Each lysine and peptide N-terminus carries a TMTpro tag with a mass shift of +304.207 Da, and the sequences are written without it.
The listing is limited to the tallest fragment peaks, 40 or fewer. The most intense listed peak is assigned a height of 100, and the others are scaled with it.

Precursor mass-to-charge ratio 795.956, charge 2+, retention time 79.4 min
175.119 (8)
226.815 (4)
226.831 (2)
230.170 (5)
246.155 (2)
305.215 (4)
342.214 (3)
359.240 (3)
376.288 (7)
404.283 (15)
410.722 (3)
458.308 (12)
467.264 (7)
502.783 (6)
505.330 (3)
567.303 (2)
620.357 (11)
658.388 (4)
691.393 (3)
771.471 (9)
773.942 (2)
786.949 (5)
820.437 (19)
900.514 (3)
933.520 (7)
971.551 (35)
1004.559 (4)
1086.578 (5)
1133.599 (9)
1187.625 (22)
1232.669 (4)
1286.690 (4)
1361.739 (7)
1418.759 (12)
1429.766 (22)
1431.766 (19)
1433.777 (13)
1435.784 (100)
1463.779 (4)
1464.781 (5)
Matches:
#1 VTDAEIAEVLAR, 99%
Modified residues: only the fixed ones
Elemental formula: C63[13C]7H120N16[15N]2O23
Calculated monoisotopic mass: 1589.8949 Da
Bond coverage: 11 of 11
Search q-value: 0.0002
Precursor neutral mass: 1589.897 Da
Identified fragments:
175.119 (8) <y(1)>
226.815 (4) <?>
226.831 (2) <?>
230.170 (5) <?>
246.155 (2) <y(2)>
305.215 (4) <intact tag>
342.214 (3) <y(3)-NH3>
359.240 (3) <y(3)>
376.288 (7) <a(1)>
404.283 (15) <b(1)>
410.722 (3) <?>
458.308 (12) <y(4)>
467.264 (7) <?>
502.783 (6) <?>
505.330 (3) <b(2)>
567.303 (2) <?>
620.357 (11) <b(3)>
658.388 (4) <y(6)>
691.393 (3) <b(4)>
771.471 (9) <y(7)>
773.942 (2) <?>
786.949 (5) <p-H2O^2+>
820.437 (19) <b(5)>
900.514 (3) <y(8)>
933.520 (7) <b(6)>
971.551 (35) <y(9)>
1004.559 (4) <b(7)>
1086.578 (5) <y(10)>
1133.599 (9) <b(8)>
1187.625 (22) <y(11)>
1232.669 (4) <b(9)>
1286.690 (4) <?>
1361.739 (7) <?>
1418.759 (12) <?>
1429.766 (22) <?>
1431.766 (19) <?>
1433.777 (13) <?>
1435.784 (100) <?>
1463.779 (4) <?>
1464.781 (5) <?>

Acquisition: Protease used: trypsin. Mass spectrometer: Orbitrap Fusion Lumos.